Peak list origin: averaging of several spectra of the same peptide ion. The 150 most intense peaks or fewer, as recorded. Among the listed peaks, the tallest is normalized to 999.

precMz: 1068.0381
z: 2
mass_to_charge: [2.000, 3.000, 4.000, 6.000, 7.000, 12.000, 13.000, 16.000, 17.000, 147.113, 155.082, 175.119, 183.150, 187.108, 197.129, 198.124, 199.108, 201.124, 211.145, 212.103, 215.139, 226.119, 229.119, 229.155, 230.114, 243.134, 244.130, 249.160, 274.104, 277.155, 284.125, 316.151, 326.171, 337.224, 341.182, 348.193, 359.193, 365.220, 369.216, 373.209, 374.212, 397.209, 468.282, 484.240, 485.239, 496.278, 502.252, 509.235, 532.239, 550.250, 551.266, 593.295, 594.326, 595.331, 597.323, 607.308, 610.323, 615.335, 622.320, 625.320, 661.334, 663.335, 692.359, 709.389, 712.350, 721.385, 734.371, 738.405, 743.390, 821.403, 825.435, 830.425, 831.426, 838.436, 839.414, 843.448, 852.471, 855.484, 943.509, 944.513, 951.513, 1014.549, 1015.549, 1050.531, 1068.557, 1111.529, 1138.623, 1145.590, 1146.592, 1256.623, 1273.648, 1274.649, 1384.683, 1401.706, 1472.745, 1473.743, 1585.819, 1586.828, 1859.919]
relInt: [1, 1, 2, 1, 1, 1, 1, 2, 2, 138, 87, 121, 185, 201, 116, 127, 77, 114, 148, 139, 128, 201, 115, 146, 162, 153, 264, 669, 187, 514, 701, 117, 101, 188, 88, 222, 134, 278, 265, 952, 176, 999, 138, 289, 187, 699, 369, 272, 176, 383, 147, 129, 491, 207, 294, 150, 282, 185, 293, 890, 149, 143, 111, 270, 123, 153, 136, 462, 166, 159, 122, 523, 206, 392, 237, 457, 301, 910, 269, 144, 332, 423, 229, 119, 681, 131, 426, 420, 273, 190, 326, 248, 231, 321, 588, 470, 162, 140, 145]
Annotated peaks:
147.113 → y1 +K
373.209 → y3 +PE
502.252 → y4 +E
615.335 → y5 +I
743.390 → y6 +Q
830.425 → y7 +S
943.509 → y8 +L
1014.549 → y9 +A
1145.590 → y10 +M
1273.648 → y11 +Q
1401.706 → y12 +Q
1472.745 → y13 +A
1585.819 → y14 +I
277.155 → b2 +YI
348.193 → b3 +A
550.250 → b5 +SD
663.335 → b6 +I
734.371 → b7 +A
1859.919 → b17
484.240 → y4-H2O
597.323 → y5-H2O
1256.623 → y11-NH3
1384.683 → y12-NH3
532.239 → b5-H2O
249.160 → a2
274.104 → internal-ASD
316.151 → internal-SDI
374.212 → y3 M+1
485.239 → y4-H2O M+1
831.426 → y7 M+1
944.513 → y8 M+1
1015.549 → y9 M+1
1146.592 → y10 M+1
1274.649 → y11 M+1
1473.743 → y13 M+1
1586.828 → y14 M+1
Putative peptide: YIASDIAQQMALSQIEPEK
Posterior probability: 99%
Mods: none | Calculated monoisotopic mass: 2134.0616 Da | Explained intensity: 42% | From protein: Response regulator UvrY (uvrY, P0AED5) | Stretches of unproven order: Y1-I2, S4-D5

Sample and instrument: Sample: Escherichia coli. Fragmentation by HCD.